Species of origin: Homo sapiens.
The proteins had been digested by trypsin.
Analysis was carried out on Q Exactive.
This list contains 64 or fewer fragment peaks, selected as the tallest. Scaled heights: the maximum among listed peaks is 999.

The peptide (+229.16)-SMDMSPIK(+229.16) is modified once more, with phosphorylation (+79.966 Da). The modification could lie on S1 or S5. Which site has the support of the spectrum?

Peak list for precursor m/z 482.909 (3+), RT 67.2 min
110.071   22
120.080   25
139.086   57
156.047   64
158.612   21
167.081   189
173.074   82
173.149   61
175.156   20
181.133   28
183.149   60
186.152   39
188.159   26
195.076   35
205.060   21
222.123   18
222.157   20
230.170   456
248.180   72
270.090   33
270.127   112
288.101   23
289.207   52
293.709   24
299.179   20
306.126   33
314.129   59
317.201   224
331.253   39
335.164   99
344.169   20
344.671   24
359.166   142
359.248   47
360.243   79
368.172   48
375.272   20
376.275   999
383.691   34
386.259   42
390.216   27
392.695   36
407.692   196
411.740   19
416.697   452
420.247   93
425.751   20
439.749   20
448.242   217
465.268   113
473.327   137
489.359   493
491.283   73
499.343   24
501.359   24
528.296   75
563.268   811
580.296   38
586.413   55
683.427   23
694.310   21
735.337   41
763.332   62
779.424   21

Result: site S5, (+229.16)-SMDMS(+79.97)PIK(+229.16). A modification at S5 accounts for b(1) at 317.201, b(2) at 448.242 and b(3) at 563.268, whereas one at S1 does not.

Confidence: almost certain, 99%
Labelled peaks: 376.275 [y(1)] | 563.268 [b(3)] | 489.359 [y(2)] | 230.170 [whole tag] | 317.201 [b(1)] | 448.242 [b(2)] | 420.247 [a(2)] | 763.332 [b(5)-H3PO4] | 586.413 [y(3)] | 289.207 [a(1)] | 359.248 [y(1)-NH3] | 293.709 [y(3)^2+] | 694.310 [b(4)]